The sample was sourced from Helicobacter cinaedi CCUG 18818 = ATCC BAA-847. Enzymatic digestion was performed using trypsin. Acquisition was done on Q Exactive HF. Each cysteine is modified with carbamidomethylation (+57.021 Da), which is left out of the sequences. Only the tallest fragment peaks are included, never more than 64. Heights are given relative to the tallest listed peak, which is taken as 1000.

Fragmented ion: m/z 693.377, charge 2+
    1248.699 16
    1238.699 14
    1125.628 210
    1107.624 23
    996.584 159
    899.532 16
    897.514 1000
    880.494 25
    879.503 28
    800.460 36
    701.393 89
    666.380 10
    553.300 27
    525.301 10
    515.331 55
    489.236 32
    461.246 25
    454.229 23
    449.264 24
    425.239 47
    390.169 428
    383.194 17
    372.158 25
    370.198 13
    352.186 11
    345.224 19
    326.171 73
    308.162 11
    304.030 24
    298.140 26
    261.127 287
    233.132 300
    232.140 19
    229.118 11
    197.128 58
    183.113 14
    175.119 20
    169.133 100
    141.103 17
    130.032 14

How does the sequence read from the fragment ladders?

For the precursor at m/z 693.377 in charge state 2+, the neutral mass is 1384.739 Da.

In the y series, reading runs from the C-terminus and begins at water plus a proton (19.018):
y1 175.119: +156.101 = R
y2 232.140: +57.021 = G
y3 345.224: +113.084 = L/I
y5 515.331: +170.107 = perhaps A + V, or G + L/I (order unknown)
y 701.393: +186.062 = perhaps W, or A + D, or E + G (order unknown)
y 800.460: +99.067 = V
y 897.514: +97.054 = P
y 996.584: +99.070 = V
y 1125.628: +129.044 = E
y 1238.699: +113.071 = L/I
MH+ - last y ion: 147.05 = M(+15.99)

b ions read from the N-terminal end; the starting point is a proton (1.007):
b2 261.127: +260.120 = perhaps L/I + M(+15.99), or P + Y (order unknown)
b3 390.169: +129.042 = E
b4 489.236: +99.067 = V

Reading, N- to C-terminus: M(ox)LEVPV{186.062}{170.107}LGR (unresolved stretches are given as masses). Mass does not tell L from I, so L stands for either.

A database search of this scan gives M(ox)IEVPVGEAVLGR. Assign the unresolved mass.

Gap 186.062 -> GE (186.064)
Gap 170.107 -> AV (170.106)
The whole peptide comes to 1384.738 Da, against 1384.739 measured.

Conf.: 99%
Matched peaks: y1 175.12, b2-CH4SO 197.13, int. EV 229.12, y2 232.14, a2 233.13, b2 261.13, b3-CH4SO 326.17, y3 345.22, b3-H2O 372.16, int. PVGE 383.19, b3 390.17, b4-CH4SO 425.24, y9^2 449.26, int. PVGEA 454.23, a4 461.25, b4 489.24, y5 515.33, int. PVGEAV 553.30, y7 701.39, y8 800.46, y9-H2O 879.50, y9-NH3 880.49, y9 897.51, y10 996.58, y11-H2O 1107.62, y11 1125.63, y12 1238.70